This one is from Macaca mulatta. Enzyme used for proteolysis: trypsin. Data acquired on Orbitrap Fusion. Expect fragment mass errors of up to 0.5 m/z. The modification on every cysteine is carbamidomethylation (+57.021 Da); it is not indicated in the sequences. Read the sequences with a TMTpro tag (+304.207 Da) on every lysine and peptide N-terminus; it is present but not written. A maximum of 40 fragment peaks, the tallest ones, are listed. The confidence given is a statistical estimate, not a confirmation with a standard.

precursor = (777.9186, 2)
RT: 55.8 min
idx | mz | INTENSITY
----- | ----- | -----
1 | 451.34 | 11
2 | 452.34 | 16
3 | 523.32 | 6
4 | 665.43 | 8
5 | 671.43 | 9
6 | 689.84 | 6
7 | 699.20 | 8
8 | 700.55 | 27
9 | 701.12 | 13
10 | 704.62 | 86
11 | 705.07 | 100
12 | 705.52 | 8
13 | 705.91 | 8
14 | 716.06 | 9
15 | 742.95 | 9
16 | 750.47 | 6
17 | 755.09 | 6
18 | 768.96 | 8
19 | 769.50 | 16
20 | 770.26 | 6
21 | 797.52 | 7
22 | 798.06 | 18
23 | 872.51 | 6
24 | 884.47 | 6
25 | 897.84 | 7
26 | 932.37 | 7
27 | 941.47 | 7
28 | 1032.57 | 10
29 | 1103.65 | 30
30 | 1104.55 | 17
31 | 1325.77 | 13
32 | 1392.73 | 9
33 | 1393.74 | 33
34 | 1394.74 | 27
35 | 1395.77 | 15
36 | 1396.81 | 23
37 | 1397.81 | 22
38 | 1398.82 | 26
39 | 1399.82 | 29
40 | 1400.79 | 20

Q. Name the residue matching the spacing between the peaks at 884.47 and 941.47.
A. A gap of 57.00 fits glycine (G), residue mass 57.02.

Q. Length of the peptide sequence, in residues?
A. Residues: 8.

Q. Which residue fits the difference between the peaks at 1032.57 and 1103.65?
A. They sit 71.08 apart, and that matches alanine (A) (residue mass 71.04).

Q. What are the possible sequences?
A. FACNSGYK
Assignment confidence: 99%

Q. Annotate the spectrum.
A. 451.34 y(1), 452.34 b(1), 523.32 b(2), 665.43 b(3)-H2O, 671.43 y(3), 768.96 p-H2O++, 797.52 b(4), 872.51 y(5), 884.47 b(5), 941.47 b(6), 1032.57 y(6), 1103.65 y(7)

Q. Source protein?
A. Complement factor H (CFH, H9H3P6), residues 176 to 183; number of other genes with the same peptide: 2.

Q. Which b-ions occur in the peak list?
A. b1, b2, b4, b5 and b6.

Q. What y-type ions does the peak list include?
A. y1, y3, y5, y6 and y7.